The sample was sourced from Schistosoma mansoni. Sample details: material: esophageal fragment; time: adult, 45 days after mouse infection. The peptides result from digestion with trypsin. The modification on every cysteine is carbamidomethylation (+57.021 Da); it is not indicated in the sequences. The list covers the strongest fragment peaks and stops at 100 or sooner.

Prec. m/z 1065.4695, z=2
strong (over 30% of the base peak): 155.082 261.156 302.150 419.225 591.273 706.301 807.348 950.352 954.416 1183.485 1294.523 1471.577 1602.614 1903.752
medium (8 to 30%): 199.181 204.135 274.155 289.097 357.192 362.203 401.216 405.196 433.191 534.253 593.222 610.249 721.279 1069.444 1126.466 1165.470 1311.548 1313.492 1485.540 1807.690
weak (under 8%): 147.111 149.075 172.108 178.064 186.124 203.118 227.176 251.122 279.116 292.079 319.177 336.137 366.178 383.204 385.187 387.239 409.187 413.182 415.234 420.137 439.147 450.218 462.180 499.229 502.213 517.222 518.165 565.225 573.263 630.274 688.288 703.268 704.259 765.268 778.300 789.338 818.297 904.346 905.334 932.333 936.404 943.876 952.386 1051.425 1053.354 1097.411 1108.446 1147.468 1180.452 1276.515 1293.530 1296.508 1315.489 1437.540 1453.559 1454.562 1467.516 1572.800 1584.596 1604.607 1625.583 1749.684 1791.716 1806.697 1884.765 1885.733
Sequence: IIPGFMCQGGDFTN[+0.9840]GDGTGGK [0.99]
Formula: C90H136N24O32S2
Monoisotopic mass: 2128.9194 Da
Share of listed intensity explained: 80%
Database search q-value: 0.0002
Protein: Peptidyl-prolyl cis-trans isomerase (Q26565)
Location: 54-74
Protein's organism: Schistosoma mansoni
Residues the ladder does not order: none
Annotated peaks: [(147.111, "y1"), (155.082, "int. PG"), (186.124, "y2-H2O"), (199.181, "a2"), (204.135, "y2"), (227.176, "b2"), (251.122, "int. FM-CO"), (261.156, "y3"), (279.116, "int. FM"), (289.097, "int. CQ"), (292.079, "int. MC"), (302.150, "int. PGF"), (336.137, "int. GFM"), (362.203, "y4"), (401.216, "y5-H2O"), (415.234, "int. IPGF"), (419.225, "y5"), (420.137, "int. MCQ"), (433.191, "int. PGFM"), (439.147, "int. FMC"), (517.222, "y6-NH3"), (534.253, "y6"), (573.263, "y7-H2O"), (591.273, "y7"), (593.222, "int. PGFMC"), (688.288, "y8-H2O"), (706.301, "y8"), (721.279, "int. PGFMCQ"), (789.338, "y9-H2O"), (807.348, "y9"), (936.404, "y10-H2O"), (943.876, "y19-NH3^2"), (952.386, "y19^2"), (954.416, "y10"), (1051.425, "y11-H2O"), (1069.444, "y11"), (1108.446, "y12-H2O"), (1126.466, "y12"), (1165.470, "y13-H2O"), (1183.485, "y13"), (1293.530, "y14-H2O"), (1294.523, "y14-NH3"), (1311.548, "y14"), (1453.559, "y15-H2O"), (1454.562, "y15-NH3"), (1471.577, "y15"), (1584.596, "y16-H2O"), (1602.614, "y16"), (1749.684, "y17"), (1806.697, "y18"), (1807.690, "y18 13C"), (1903.752, "y19")]